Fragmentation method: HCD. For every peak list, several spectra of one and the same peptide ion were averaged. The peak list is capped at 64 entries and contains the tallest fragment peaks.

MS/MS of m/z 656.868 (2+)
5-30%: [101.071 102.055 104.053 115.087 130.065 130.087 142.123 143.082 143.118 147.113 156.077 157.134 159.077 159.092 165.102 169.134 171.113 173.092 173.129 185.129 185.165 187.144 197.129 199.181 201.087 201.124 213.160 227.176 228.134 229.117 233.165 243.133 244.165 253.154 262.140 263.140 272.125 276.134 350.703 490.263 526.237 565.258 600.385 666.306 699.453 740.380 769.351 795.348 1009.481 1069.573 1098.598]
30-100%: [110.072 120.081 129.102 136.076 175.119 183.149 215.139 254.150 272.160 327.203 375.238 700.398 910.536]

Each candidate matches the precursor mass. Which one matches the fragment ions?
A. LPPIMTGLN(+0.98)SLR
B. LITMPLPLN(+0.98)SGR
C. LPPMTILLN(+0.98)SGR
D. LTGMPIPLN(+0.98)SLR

D = LTGMPIPLN(+0.98)SLR. Per candidate, the matched b and y ions number 3 for A, 2 for B, 1 for C and 9 for D.

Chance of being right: 99%
What each peak is: 104.05 = immonium M | 175.12 = y1 | 187.14 = a2 | 197.13 = b2-H2O | 215.14 = b2 | 244.17 = a3 | 254.15 = b3-H2O | 272.16 = b3 | 350.70 = y6(2+) | 375.24 = y3 | 490.26 = y4 | 700.40 = y6 | 910.54 = y8 | 1098.60 = y10